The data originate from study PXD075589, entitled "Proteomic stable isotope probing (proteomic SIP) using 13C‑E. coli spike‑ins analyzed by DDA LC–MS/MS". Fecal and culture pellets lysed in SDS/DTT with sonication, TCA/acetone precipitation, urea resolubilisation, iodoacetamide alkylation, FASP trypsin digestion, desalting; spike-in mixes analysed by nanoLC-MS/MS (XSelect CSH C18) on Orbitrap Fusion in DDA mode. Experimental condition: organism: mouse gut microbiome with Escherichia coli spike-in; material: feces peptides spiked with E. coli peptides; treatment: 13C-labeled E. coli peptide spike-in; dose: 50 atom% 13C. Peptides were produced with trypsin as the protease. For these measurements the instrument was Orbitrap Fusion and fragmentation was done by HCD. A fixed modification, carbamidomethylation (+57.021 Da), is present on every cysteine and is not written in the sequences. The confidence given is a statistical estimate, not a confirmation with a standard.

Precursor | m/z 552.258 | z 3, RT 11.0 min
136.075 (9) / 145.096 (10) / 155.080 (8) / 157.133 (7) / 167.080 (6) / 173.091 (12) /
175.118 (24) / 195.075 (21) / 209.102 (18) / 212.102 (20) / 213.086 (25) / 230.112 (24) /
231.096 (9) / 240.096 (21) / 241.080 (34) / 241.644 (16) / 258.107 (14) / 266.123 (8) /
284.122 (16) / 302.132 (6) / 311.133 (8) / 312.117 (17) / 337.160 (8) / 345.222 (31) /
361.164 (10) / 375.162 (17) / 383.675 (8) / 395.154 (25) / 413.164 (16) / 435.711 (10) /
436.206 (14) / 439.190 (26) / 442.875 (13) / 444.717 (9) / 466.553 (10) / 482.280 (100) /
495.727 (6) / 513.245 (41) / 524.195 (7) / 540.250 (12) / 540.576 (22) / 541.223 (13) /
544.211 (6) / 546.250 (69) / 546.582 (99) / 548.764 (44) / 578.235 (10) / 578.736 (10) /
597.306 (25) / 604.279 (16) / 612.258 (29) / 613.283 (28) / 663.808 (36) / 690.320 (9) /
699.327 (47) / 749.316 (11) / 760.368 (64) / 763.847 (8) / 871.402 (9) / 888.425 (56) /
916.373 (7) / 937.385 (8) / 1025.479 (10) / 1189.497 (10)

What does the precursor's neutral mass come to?
1653.752 Da, found by subtracting 1.00728 from the m/z and multiplying the difference by 3.

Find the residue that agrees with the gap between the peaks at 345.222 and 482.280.
That is a gap of 137.058, so it matches histidine (H) (residue mass 137.059).

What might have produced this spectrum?
  QEATEAHQYDHGLR, probability 99%

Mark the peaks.
136.08 [immonium Y] | 145.10 [internal AT-28] | 155.08 [internal AT-18] | 173.09 [internal AT] | 175.12 [y1] | 209.10 [internal AH] | 213.09 [internal TE-18] | 230.11 [a2] | 231.10 [internal TE] | 240.10 [b2-18] | 241.08 [b2-17] | 241.64 [y4(2+)] | 258.11 [b2] | 266.12 [internal HQ] | 284.12 [internal EAT-18] | 302.13 [internal EAT] | 311.13 [b3-18] | 312.12 [b3-17] | 337.16 [internal AHQ] | 345.22 [y3] | 375.16 [b7-18(2+)] | 413.16 [b4-17] | 435.71 [y7-18(2+)] | 436.21 [y7-17(2+)] | 439.19 [b8-18(2+)] | 442.88 [y11(3+)] | 444.72 [y7(2+)] | 466.55 [y12(3+)] | 482.28 [y4] | 513.25 [y8(2+)] | 540.25 [y9-17(2+)] | 541.22 [b5-18] | 544.21 [internal HQYD] | 546.25 [precursor-18(3+)] | 546.58 [precursor-17(3+)] | 548.76 [y9(2+)] | 578.24 [b10-18(2+)] | 578.74 [b10-18(2+) 13C] | 597.31 [y5] | 604.28 [y10-18(2+)] | 612.26 [b6-18] | 613.28 [y10(2+)] | 663.81 [y11(2+)] | 690.32 [y12-18(2+)] | 699.33 [y12(2+)] | 749.32 [b7-18] | 760.37 [y6] | 763.85 [y13(2+)] | 871.40 [y7-17] | 888.43 [y7] | 1025.48 [y8]